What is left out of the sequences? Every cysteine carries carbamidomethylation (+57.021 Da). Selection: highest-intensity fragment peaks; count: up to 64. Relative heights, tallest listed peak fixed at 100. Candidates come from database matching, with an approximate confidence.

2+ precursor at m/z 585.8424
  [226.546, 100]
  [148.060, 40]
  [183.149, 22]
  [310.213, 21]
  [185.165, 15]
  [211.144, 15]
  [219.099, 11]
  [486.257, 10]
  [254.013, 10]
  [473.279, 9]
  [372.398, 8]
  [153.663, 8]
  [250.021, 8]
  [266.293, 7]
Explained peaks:
148.060,y1
219.099,y2
486.257,y5
310.213,b3
185.165,a2
473.279,int PIVY
ID: IVPIVYPIGAE
Conf.: 80%
Neutral mass: 1169.670 Da

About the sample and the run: The study asks which enzymes the thermophilic anaerobic bacterium Fervidobacterium sp. 21710 uses to degrade chicken feather keratin. Cells were grown with feather or glucose as sole carbon source, and both the cellular proteome and the exoproteome were analysed by label-free shotgun proteomics and compared between feather and glucose cultures. Sample conditions: organism: Fervidobacterium sp; strain: DSM 21710; genome: CP126500. Proteolytic enzyme: trypsin. Mass spectrometer used: Orbitrap Exploris 480.